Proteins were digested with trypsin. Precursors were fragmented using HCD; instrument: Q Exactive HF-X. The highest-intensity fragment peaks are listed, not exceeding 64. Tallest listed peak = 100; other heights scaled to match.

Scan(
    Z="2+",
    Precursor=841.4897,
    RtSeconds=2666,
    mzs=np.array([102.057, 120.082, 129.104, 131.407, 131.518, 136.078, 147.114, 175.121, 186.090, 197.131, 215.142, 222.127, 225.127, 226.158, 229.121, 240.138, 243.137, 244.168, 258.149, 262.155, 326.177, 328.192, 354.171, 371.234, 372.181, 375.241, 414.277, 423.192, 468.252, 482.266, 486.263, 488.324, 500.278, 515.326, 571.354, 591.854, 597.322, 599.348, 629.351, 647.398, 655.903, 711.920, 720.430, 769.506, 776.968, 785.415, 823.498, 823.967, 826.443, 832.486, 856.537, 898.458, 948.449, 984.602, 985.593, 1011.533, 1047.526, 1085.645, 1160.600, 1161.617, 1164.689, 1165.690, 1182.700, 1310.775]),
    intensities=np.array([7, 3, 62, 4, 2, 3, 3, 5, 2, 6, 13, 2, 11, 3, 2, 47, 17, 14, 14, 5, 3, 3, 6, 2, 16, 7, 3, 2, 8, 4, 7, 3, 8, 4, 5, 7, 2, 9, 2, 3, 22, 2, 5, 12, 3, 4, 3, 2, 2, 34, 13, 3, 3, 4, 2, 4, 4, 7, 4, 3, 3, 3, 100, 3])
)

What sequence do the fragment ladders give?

For precursor m/z 841.4897 and charge 2+: neutral mass 1680.965 Da.

Beginning at water plus a proton (19.018), read the y ions from the C-terminus:
y1 175.121: +156.103 = R
y2 262.155: +87.034 = S
y3 375.241: +113.086 = L/I
y4 488.324: +113.083 = L/I
y ion 769.506: +281.182 = an open gap
y ion 856.537: +87.031 = S
y ion 984.602: +128.065 = Q
y ion 1085.645: +101.043 = T
y ion 1182.700: +97.055 = P
From the final y ion to the whole peptide (MH+): 499.27 = an open gap

Take a proton (1.007) as the start and read the b series from the N-terminus:
b2 243.137: +242.130 = tentatively E + L/I, or K + N, order unknown
b3 372.181: +129.044 = E
b4 500.278: +128.097 = K
b ion 826.443: +326.165 = an open gap

What the steps support is {242.130}EKPTQS{281.182}LLSR; they leave the rest open. Any L could be I.

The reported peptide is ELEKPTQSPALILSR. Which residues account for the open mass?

Gap 242.130 -> EL (242.127)
Gap 281.182 -> PAL (281.174)
Total: 1680.941 Da calculated, 1680.965 Da from the precursor.

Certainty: 99%
Fragment annotation:
ion	m/z
a1	102.057
y1	175.121
a2	215.142
b2-H2O	225.127
KP internal	226.158
EK-H2O internal	240.138
b2	243.137
EK internal	258.149
y2	262.155
b3-H2O	354.171
LEK internal	371.234
b3	372.181
y3	375.241
b4-H2O	482.266
y4	488.324
b4	500.278
y11++	591.854
y12++	655.903
y13++	720.430
y7	769.506
y14++	776.968
b7	826.443
p-H2O++	832.486
y8	856.537
y9	984.602
y10	1085.645
y11-H2O	1164.689
y11-H2O M+1	1165.690
y11	1182.700